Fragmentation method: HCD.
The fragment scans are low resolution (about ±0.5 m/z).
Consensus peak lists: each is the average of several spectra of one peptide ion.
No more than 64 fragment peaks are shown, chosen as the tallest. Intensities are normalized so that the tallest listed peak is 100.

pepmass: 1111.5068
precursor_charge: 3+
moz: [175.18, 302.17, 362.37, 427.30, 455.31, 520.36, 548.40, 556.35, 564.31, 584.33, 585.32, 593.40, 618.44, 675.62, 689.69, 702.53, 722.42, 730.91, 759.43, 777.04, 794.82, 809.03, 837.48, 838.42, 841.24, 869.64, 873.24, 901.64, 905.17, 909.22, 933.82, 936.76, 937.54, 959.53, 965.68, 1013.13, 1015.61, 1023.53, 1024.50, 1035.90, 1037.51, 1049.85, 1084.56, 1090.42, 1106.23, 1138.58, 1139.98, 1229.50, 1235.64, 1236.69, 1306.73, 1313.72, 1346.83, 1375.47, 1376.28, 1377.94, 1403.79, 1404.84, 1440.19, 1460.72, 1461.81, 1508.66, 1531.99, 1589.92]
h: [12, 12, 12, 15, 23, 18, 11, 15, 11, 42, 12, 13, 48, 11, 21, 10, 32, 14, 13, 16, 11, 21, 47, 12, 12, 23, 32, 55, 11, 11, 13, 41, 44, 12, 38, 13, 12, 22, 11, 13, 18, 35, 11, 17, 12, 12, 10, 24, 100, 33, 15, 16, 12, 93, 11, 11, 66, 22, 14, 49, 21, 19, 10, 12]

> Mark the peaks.
175.18: y1
593.40: y5
722.42: y6
837.48: y7
1037.51: y9
1138.58: y10
1235.64: y11
618.44: y11 2+
1306.73: y12
1403.79: y13
702.53: y13 2+
1460.72: y14
730.91: y14 2+
794.82: y16 2+
1375.47: y28 2+
1508.66: y30 2+
455.31: b3
584.33: b4
1023.53: b7
689.69: b11 2+
809.03: b14 2+
873.24: b16 2+
901.64: b17 2+
936.76: b18 2+
965.68: b19 2+
1049.85: b21 2+
427.30: a3
556.35: a4
585.32: b4 iso1
838.42: y7 iso1
1024.50: b7 iso1
1236.69: y11 iso1
1404.84: y13 iso1
1461.81: y14 iso1

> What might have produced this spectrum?
[Acetyl]-M[Oxidation]QHEPWRPGAEPAAGAGAGPAPTTVDEASMER - 99%